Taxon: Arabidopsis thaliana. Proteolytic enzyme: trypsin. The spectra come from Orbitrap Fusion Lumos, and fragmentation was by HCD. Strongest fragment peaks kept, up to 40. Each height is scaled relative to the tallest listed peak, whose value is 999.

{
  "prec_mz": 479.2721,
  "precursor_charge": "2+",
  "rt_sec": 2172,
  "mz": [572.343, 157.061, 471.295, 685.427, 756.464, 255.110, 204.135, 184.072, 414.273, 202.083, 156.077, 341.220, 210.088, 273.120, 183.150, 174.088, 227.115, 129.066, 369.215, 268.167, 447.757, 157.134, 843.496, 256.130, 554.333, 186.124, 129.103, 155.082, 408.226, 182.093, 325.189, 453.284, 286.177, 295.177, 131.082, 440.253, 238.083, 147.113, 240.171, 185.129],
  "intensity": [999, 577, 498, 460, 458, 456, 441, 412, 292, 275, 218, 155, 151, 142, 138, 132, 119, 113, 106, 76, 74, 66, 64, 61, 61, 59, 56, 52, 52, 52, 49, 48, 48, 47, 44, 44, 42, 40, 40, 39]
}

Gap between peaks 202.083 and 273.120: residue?
The gap is 71.037, which matches alanine (A), residue mass 71.037.

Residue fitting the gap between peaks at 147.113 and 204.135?
Observed difference: 57.022. Matching residue: glycine (G). Residue mass: 57.021.

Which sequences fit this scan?
[+57.0215]-GSAITGPIGK
Assignment confidence: 85%

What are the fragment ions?
* 129.103 = y1-H2O
* 147.113 = y1
* 155.082 = internal-GP
* 157.134 = internal-AI-CO
* 174.088 = a2
* 184.072 = b2-H2O
* 185.129 = internal-AI
* 186.124 = y2-H2O
* 202.083 = b2
* 204.135 = y2
* 255.110 = b3-H2O
* 256.130 = internal-TGP
* 268.167 = internal-GPI
* 273.120 = b3
* 286.177 = internal-AIT
* 325.189 = internal-GPIG
* 369.215 = internal-ITGP
* 414.273 = y4
* 471.295 = y5
* 554.333 = y6-H2O
* 572.343 = y6
* 685.427 = y7
* 756.464 = y8
* 843.496 = y9

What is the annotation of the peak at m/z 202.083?
m/z 202.083: b2, the first 2 residues (GS), charge 1+.

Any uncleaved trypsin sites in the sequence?
It has none.

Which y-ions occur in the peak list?
y1, y2, y4, y5, y6, y7, y8 and y9.